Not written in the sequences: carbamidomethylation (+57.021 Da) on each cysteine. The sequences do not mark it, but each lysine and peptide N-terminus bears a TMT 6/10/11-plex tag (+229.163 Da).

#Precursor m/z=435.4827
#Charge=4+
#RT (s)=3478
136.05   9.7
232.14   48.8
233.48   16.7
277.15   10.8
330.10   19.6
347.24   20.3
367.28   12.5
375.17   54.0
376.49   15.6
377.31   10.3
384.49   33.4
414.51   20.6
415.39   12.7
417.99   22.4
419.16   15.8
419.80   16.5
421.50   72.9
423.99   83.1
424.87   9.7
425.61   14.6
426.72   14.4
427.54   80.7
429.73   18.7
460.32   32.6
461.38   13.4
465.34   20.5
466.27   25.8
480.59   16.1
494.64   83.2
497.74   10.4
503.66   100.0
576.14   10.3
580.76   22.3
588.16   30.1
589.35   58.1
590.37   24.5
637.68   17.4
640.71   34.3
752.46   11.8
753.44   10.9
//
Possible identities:
1) VHVDGHLYELDGR: 0.99
Modified residues: only the fixed ones
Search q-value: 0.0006
From protein: Ubiquitin carboxyl-terminal hydrolase isozyme L3 (UCHL3, P15374)
Neutral mass: 1737.902 Da
Termini: one end was not made by the enzyme
Residues whose order the peaks leave open: V1-H2, D4-L7, G12-R13
Fragment assignments: 136.05 is Imm-Y, 232.14 is y2, 330.10 is b7+++ or y3-NH3, 347.24 is y3, 384.49 is b8+++, 425.61 is y11+++, 427.54 is b9+++, 460.32 is y4, 461.38 is y4 iso1, 466.27 is b2, 494.64 is b7++, 503.66 is b11+++, 576.14 is b8++, 588.16 is y10++, 589.35 is y5, 590.37 is y5 iso1, 637.68 is y11++, 640.71 is b9++, 752.46 is y6

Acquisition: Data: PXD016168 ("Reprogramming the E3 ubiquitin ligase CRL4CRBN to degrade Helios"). Sample from Homo sapiens. Recorded for this sample: run type: fraction series; strain: Jurkat; material: cells; health: T-cell acute lymphoblastic leukemia cell line; time: 4 hours; tmt channels: vehicle (DMSO) x3, ALV1 1 µM, ALV2 1 µM; fraction: 19. Digestion: trypsin. MS2 spectra: CID, acquired on Orbitrap Fusion Lumos. Fragments were measured at unit resolution, so match them within 0.5 m/z.